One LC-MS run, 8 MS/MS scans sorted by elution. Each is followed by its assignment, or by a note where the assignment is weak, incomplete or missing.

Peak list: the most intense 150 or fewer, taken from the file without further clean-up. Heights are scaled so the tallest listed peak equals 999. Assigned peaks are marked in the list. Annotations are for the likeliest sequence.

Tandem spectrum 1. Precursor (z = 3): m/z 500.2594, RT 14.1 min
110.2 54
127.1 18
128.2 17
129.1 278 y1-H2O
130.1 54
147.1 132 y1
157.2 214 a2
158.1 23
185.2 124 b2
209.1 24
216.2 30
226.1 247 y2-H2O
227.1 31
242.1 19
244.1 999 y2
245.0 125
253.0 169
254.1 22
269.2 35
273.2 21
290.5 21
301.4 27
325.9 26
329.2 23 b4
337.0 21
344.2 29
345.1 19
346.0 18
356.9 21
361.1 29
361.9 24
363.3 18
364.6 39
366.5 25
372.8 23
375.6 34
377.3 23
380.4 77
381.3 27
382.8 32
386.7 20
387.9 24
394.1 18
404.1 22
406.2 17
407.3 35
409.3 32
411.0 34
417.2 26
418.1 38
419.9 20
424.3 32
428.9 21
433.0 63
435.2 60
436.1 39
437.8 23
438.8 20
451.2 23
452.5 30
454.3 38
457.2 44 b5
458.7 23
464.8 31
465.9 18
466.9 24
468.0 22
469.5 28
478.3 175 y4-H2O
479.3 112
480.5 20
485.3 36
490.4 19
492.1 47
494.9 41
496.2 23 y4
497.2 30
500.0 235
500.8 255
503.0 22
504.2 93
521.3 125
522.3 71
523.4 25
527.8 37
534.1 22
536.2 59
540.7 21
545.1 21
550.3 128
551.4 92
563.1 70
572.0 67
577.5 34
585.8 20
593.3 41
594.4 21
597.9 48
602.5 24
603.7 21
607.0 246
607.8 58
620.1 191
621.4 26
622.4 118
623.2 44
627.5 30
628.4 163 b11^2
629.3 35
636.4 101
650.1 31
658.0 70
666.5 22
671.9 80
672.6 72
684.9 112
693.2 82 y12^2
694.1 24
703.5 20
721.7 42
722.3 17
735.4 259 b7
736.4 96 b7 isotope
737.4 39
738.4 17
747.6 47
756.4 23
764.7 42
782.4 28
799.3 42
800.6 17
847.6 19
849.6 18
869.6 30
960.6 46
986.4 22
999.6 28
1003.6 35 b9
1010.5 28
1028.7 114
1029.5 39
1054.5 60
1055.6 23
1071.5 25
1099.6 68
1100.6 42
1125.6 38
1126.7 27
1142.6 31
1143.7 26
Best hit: IAGSKYDPK[+43.0058]HDPK, probability 0.60; else [+43.0058]-IAGSKYDPKHDPK, probability 0.20
Localization is not certain.

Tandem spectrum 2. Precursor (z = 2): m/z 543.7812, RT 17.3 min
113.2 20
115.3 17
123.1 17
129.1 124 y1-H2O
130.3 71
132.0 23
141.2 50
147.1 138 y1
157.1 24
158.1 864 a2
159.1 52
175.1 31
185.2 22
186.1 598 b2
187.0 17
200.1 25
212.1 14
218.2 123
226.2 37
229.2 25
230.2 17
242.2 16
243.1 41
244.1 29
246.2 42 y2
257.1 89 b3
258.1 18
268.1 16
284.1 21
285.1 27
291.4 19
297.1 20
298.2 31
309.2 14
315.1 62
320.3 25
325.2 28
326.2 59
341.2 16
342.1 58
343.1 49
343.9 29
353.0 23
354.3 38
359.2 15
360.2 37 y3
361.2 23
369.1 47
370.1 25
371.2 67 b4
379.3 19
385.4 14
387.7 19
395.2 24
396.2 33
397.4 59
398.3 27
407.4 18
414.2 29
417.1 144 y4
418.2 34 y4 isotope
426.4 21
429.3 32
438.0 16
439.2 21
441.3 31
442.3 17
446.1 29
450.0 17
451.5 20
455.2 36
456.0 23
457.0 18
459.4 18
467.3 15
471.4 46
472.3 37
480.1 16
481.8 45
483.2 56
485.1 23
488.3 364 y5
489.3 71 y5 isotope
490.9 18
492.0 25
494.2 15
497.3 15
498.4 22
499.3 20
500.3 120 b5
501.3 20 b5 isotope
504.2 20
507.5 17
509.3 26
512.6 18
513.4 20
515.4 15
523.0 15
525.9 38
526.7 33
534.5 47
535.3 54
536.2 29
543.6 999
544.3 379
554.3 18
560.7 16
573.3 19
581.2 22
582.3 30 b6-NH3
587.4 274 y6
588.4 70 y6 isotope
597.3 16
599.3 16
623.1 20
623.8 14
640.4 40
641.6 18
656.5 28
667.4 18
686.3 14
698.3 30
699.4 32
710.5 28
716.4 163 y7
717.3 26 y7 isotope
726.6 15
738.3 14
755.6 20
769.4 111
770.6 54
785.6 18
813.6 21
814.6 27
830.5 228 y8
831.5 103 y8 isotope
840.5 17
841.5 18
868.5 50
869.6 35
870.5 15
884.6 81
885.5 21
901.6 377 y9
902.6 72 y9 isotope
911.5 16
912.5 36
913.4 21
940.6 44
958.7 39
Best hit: [+57.0215]-GAANEVAGNVK, probability 0.60

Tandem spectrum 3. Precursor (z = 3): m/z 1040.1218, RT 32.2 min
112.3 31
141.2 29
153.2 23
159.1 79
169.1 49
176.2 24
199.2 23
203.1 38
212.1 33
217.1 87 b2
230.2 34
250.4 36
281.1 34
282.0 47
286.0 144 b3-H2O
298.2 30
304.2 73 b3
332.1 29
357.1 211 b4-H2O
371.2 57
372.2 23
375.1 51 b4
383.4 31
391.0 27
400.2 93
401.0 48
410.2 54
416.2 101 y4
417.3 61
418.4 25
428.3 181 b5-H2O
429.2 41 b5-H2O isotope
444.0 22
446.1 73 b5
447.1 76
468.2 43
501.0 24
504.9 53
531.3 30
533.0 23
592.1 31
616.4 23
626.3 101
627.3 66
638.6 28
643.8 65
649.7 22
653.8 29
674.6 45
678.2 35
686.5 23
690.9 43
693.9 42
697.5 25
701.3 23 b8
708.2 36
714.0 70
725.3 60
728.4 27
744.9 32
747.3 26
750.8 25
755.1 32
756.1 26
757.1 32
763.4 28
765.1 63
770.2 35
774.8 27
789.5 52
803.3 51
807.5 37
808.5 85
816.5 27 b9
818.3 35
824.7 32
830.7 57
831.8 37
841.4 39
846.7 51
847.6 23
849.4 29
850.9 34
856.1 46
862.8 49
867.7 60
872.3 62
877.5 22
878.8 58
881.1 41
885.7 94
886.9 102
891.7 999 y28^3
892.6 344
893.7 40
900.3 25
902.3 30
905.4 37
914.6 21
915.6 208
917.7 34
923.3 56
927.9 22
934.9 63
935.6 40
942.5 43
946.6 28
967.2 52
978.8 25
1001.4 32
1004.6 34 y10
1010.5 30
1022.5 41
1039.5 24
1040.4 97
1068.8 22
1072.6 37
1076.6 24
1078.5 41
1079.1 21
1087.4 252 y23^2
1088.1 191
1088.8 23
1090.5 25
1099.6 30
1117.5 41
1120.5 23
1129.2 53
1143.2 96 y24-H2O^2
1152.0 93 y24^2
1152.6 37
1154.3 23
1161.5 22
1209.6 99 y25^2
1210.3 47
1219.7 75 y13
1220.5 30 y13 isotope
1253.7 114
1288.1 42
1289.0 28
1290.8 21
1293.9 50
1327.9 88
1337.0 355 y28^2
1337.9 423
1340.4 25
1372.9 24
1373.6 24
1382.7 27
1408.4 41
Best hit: SESAAPASDEPGSSSSDQ[+0.9840]HAGSASASITEPGSR, probability 0.60; else SESAAPASDEPGSSSSDQHAGSASASITEPGSR with an M+1 precursor, probability 0.20
The extra dalton could be deamidation or an isotope peak.
Protein: Uncharacterized protein (KEC54_06625, A0AAX3WLE8) | Taxon: Methylorubrum extorquens

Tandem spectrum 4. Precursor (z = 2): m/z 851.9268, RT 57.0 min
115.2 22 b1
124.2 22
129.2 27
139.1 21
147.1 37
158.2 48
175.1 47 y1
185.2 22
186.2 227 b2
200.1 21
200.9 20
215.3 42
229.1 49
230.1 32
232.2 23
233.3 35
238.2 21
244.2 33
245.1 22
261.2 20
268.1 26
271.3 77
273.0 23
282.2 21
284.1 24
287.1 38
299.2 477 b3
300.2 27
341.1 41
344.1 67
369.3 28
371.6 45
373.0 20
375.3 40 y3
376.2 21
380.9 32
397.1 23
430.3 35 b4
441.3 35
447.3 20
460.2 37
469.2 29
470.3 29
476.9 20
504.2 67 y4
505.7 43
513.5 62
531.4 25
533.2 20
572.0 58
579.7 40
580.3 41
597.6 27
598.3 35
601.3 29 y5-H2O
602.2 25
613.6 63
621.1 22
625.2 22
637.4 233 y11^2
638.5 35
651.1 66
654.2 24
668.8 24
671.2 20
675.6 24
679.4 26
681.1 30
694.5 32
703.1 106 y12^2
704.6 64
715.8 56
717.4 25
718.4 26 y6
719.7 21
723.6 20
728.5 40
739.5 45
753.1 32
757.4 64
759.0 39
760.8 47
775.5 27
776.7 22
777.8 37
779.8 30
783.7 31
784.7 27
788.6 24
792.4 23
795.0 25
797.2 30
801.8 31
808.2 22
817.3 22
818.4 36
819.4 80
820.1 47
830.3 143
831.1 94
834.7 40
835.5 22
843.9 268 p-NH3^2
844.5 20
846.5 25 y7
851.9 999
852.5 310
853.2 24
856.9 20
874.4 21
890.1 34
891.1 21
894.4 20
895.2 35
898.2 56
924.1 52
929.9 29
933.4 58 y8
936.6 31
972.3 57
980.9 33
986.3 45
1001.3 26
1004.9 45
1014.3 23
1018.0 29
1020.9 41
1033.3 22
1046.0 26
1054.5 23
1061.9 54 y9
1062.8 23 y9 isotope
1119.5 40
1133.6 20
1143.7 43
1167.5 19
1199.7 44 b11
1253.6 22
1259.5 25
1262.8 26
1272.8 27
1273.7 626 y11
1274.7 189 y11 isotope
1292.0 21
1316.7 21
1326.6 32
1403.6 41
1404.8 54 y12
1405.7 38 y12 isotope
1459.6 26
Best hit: [+43.0058]-AALMPDKSQVDESIR, probability 0.85
Precursor mass error: +2.0 ppm | Protein: PqqA peptide cyclase (pqqE, A9W3R0) | Taxon: Methylorubrum extorquens

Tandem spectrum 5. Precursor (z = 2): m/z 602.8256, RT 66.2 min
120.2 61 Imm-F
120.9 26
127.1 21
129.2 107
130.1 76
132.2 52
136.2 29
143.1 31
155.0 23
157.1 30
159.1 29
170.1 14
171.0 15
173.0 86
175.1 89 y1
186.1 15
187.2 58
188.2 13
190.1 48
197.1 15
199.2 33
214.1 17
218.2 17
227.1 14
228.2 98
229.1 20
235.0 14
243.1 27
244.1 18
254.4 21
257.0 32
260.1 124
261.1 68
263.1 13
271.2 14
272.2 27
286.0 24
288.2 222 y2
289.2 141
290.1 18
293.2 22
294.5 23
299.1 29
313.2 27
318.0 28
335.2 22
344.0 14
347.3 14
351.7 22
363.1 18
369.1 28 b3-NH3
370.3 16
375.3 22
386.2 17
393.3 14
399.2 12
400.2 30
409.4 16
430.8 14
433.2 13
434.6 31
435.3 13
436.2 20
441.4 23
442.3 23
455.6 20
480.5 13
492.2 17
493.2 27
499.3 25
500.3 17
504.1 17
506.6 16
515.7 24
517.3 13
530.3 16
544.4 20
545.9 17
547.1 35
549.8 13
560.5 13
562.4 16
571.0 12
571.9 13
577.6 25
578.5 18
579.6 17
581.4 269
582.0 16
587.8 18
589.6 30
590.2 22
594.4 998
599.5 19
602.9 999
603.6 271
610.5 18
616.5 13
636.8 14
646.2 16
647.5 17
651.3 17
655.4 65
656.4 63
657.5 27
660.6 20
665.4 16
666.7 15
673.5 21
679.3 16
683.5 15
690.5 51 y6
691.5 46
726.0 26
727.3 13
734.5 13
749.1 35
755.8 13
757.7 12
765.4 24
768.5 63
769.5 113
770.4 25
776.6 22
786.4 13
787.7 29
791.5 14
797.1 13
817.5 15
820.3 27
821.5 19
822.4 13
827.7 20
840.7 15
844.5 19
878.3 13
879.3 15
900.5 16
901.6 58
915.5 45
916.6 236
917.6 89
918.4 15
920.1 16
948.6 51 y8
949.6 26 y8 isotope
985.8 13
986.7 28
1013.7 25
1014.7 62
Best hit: [+43.0058]-GREEIAAFLR, probability 0.80

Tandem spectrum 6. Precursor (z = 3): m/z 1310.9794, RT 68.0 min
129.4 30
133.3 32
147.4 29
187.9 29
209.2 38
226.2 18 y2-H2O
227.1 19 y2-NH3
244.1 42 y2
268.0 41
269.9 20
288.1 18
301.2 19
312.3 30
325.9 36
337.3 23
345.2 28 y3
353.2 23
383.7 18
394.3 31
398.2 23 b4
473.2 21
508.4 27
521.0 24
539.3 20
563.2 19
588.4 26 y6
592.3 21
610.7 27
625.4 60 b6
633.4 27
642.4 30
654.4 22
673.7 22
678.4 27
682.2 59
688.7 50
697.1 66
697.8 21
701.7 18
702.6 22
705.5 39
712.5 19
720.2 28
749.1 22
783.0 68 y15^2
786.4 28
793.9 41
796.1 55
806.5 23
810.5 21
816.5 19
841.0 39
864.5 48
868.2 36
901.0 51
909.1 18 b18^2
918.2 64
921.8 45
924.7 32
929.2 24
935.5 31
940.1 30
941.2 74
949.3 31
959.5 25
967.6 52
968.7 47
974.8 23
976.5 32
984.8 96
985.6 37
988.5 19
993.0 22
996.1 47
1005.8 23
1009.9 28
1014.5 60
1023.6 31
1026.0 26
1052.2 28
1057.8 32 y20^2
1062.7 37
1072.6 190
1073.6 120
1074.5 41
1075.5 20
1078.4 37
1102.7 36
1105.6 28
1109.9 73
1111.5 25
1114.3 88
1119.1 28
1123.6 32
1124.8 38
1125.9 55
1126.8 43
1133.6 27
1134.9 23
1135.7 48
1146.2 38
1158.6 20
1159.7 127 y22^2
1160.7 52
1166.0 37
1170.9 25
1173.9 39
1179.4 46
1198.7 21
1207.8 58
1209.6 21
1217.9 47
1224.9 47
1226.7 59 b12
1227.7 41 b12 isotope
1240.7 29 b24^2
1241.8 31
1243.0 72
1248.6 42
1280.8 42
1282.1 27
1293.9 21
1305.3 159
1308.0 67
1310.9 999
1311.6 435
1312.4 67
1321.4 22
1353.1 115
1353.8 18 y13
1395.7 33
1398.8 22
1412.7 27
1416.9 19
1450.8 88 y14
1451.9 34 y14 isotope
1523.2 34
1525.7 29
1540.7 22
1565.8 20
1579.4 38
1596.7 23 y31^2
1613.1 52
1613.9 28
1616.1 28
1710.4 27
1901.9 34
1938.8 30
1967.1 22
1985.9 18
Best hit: KLVGVQIMQAGTPSSN[+0.9840]GFEGSLYNPNDGKTYSGSVTPK with an M+1 precursor, probability 0.30

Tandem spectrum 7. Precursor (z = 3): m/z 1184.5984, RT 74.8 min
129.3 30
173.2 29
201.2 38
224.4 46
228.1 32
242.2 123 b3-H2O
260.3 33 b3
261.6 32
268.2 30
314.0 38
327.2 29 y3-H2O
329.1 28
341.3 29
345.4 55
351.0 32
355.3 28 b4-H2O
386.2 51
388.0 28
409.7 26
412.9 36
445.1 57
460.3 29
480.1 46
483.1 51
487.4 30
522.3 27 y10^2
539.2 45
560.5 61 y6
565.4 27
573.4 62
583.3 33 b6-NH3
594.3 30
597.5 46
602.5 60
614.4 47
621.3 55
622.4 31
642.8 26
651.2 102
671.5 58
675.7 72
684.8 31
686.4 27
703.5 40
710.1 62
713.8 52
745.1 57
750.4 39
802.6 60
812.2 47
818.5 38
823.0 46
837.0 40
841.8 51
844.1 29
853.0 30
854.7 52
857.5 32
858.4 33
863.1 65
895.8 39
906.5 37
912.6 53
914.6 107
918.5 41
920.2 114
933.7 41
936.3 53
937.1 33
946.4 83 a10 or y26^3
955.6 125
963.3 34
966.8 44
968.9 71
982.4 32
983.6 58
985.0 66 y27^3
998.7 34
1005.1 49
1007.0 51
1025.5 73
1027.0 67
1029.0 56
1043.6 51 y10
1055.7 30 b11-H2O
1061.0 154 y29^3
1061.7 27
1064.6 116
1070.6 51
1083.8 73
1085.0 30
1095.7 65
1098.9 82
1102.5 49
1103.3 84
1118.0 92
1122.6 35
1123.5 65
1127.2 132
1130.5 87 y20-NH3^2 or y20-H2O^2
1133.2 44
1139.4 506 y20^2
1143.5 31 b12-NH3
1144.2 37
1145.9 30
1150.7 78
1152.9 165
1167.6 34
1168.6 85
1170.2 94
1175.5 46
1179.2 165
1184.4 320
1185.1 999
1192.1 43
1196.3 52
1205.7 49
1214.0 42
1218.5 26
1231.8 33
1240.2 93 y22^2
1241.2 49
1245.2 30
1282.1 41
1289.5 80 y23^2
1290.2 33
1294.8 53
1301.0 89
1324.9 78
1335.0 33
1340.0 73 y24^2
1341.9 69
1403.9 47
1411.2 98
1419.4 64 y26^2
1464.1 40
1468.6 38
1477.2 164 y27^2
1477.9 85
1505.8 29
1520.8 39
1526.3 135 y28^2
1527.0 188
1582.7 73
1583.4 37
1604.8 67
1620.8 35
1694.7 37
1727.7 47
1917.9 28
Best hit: ATSIQVDASTVSDPEKFKQFQ[+0.9840]EAQNQLSGALGR, probability 0.20; else ATSIQVDASTVSDPEKFKQ[+0.9840]FQEAQNQLSGALGR, probability 0.15; else ATSIQVDASTVSDPEKFKQFQEAQNQ[+0.9840]LSGALGR, probability 0.05
Localization is not certain.

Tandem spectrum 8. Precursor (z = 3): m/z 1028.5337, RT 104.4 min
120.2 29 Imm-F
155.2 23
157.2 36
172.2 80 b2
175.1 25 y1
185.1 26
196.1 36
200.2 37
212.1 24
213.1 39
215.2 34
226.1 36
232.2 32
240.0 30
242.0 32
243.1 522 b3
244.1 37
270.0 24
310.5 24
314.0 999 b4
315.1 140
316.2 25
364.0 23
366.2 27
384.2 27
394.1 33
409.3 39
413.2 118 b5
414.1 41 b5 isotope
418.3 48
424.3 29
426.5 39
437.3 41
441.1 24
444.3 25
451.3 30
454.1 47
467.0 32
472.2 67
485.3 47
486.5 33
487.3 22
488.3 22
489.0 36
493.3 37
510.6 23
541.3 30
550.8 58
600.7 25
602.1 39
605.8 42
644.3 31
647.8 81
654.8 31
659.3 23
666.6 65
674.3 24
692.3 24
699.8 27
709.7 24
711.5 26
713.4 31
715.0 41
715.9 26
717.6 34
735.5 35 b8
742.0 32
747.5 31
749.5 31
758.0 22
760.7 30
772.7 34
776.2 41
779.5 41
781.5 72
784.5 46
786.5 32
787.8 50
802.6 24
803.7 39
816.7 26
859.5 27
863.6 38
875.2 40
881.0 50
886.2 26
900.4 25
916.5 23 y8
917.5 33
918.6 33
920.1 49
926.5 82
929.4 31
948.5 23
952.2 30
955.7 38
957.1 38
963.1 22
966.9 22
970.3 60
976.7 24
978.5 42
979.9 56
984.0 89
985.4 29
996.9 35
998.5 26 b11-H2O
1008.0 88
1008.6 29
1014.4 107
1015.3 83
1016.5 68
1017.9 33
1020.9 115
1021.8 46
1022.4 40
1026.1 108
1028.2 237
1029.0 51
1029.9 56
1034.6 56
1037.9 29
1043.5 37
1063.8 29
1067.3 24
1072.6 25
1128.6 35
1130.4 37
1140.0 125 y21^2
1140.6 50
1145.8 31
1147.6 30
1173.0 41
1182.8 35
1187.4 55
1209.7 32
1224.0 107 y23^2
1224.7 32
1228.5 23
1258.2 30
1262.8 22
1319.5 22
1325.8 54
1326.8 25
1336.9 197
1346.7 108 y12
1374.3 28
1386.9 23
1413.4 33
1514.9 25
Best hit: [+43.0058]-GAAAVPQPAPLIAFAGFDPGYLHLPDHAAR, probability 0.40

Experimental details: Sample: Methylorubrum extorquens PA1. Enzyme: trypsin. Instrument = Orbitrap Fusion; fragmentation = HCD. MS2 resolution: low (0.5 m/z tolerance).